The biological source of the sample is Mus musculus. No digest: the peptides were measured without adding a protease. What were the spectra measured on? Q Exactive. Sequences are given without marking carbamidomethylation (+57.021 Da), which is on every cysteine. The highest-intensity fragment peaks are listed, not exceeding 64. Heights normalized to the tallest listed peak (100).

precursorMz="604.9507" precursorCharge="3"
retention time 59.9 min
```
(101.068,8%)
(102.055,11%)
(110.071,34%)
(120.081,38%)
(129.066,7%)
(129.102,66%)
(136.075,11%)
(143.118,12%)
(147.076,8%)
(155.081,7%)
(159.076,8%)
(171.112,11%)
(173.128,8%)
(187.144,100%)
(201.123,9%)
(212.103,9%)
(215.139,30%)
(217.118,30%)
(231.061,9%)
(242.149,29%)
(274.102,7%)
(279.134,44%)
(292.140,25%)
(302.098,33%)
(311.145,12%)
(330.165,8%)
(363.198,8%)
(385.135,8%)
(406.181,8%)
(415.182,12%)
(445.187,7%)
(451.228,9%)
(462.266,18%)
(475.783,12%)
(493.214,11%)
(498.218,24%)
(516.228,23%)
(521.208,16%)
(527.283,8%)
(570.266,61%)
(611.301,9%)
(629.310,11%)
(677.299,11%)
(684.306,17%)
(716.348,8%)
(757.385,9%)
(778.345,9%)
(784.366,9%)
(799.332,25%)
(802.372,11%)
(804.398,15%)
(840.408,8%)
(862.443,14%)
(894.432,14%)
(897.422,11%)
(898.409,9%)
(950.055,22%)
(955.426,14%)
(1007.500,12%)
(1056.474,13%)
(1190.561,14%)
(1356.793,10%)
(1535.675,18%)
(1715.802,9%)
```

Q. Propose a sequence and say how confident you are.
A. TLDDAIQTGVDNPGHPY
Assignment confidence: 99%

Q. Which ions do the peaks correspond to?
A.
110.071: H immonium
136.075: Y immonium
155.081: internal PG
159.076: internal TG
187.144: a2
212.103: internal NP
215.139: b2
231.061: internal DD
242.149: internal IQ
279.134: y2
292.140: internal PGH
302.098: internal DDA
330.165: b3
406.181: internal NPGH
415.182: internal LDDA
445.187: b4
498.218: b5-H2O
516.228: b5
570.266: y5
611.301: b6-H2O
629.310: b6
684.306: y6
799.332: y7
840.408: b8-H2O
897.422: b9-H2O
898.409: y8
955.426: y9
1056.474: y10